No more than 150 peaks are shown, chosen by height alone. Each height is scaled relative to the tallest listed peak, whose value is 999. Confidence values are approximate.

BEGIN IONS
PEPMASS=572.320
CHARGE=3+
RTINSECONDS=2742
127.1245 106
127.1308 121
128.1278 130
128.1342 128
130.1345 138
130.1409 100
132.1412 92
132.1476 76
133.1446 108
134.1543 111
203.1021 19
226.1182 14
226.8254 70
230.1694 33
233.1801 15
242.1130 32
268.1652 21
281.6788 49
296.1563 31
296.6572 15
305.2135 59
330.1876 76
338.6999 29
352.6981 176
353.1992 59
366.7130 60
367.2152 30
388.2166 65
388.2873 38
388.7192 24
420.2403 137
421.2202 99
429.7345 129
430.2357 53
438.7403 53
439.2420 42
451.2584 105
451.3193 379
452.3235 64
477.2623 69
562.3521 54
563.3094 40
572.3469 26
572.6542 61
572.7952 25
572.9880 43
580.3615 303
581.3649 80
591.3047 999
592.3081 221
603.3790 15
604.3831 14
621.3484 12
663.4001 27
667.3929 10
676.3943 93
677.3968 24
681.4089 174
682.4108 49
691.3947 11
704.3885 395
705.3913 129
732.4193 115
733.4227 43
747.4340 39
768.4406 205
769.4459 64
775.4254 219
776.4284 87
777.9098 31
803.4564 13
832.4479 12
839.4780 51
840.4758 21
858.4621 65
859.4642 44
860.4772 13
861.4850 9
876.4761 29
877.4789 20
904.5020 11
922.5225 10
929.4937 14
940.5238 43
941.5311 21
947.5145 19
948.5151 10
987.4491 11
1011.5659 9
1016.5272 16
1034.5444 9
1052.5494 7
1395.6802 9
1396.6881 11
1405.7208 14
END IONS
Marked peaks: 591.30 b3, 704.39 b4, 451.32 y1, 580.36 y2, 592.31 b3 iso1, 775.43 b5, 768.44 y4, 681.41 y3, 130.13 reporter, 420.24 b1, 128.13 reporter, 705.39 b4 iso1, 128.13 reporter, 127.13 reporter, 134.15 reporter, 133.14 reporter, 127.12 reporter, 130.14 reporter, 676.39 a4, 132.14 reporter, 776.43 b5 iso1, 581.36 y2 iso1, 132.15 reporter, 477.26 b2, 858.46 b6-H2O, 452.32 y1 iso1, 769.45 y4 iso1, 305.21 cleaved tag, 562.35 y2-H2O, 839.48 y5, 281.68 y2-H2O++, 682.41 y3 iso1, 859.46 b6-H2O iso1, 940.52 y6, 563.31 a3, 747.43 a5, 876.48 b6, 663.40 y3-H2O, 677.40 a4 iso1, 941.53 y6 iso1, 840.48 y5 iso1, 877.48 b6 iso1, 947.51 b7, 1016.53 b8-H2O, 929.49 b7-H2O, 948.52 b7 iso1, 922.52 y6-H2O, 1011.57 y7, 1034.54 b8
Leading candidate: [TMTpro]-N[Deamidated]GNLATASTEK[TMTpro]
Chance of being right: 99%
Not ruled out: none found
Modifications: a TMTpro tag on the N-terminus, deamidation on N1 and a TMTpro tag on K11
Molecular formula: C60[13C]14H125N15[15N]4O26
Monoisotopic mass: 1713.9394 Da
Matched intensity: 75%
Measured neutral mass: 1713.938 Da
Stretches of unproven order: none

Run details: Protein cleavage by trypsin. The instrument used was Orbitrap Fusion Lumos.